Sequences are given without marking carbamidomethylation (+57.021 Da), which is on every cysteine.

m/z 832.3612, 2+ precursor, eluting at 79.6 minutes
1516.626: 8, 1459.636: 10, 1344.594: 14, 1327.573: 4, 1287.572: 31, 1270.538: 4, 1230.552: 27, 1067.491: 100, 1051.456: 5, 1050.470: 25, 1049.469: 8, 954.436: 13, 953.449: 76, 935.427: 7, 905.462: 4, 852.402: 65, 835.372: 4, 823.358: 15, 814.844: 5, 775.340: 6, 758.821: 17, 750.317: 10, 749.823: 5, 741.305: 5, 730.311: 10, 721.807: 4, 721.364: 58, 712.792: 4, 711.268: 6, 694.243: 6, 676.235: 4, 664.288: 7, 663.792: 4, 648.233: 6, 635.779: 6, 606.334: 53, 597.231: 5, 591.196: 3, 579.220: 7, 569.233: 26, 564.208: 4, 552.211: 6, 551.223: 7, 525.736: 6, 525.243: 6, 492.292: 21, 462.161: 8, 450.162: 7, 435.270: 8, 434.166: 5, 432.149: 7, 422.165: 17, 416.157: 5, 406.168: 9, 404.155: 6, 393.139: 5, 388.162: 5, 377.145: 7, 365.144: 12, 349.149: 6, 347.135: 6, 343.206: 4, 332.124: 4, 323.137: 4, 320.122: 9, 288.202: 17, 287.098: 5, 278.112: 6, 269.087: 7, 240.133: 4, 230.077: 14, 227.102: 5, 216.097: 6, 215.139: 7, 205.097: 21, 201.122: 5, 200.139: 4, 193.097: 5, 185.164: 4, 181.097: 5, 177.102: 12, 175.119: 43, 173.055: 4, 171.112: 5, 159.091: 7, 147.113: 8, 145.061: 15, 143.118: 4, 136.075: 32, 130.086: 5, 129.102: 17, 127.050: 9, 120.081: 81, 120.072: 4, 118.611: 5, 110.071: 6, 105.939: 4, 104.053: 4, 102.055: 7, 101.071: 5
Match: FGN(+0.98)GGYNTMDNGFLR [firm]
PTMs: deamidation on N3
Calculated monoisotopic mass: 1662.7097 Da
Intensity explained: 78%
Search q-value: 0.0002
Precursor neutral mass: 1662.708 Da
Interpreted peaks:
* 175.119 = y1
* 288.202 = y2
* 435.270 = y3
* 492.292 = y4
* 606.334 = y5
* 721.364 = y6
* 852.402 = y7
* 953.449 = y8
* 1067.491 = y9
* 1230.552 = y10
* 1287.572 = y11
* 1344.594 = y12
* 1459.636 = y13
* 730.311 = y13++
* 758.821 = y14++
* 205.097 = b2
* 320.122 = b3
* 377.145 = b4
* 434.166 = b5
* 597.231 = b6
* 711.268 = b7
* 835.372 = y7-NH3
* 935.427 = y8-H2O
* 1049.469 = y9-H2O
* 1050.470 = y9-NH3
* 525.243 = y9-H2O++
* 525.736 = y9-NH3++
* 1270.538 = y11-NH3
* 635.779 = y11-NH3++
* 1327.573 = y12-NH3
* 663.792 = y12-H2O++
* 664.288 = y12-NH3++
* 721.807 = y13-NH3++
* 749.823 = y14-H2O++
* 750.317 = y14-NH3++
* 416.157 = b5-H2O
* 579.220 = b6-H2O
* 694.243 = b7-NH3
* 177.102 = a2
* 349.149 = a4
* 406.168 = a5
* 569.233 = a6
* 823.358 = precursor-H2O++
* 145.061 = int. GN(+0.98)-CO
* 173.055 = int. GN(+0.98)
* 216.097 = int. NT
* 230.077 = int. DN
* 278.112 = int. YN
* 287.098 = int. DNG
* 347.135 = int. NTM
* 393.139 = int. N(+0.98)GGY
* 462.161 = int. NTMD
* 104.053 = immonium M
* 120.081 = immonium F
* 136.075 = immonium Y

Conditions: Taxonomy: Marchantia polymorpha. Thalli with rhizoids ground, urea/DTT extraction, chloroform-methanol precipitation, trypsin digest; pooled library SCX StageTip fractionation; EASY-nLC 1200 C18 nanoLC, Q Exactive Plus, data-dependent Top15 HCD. The peptides result from digestion with trypsin. Note that the data were acquired on Q Exactive Plus with HCD fragmentation.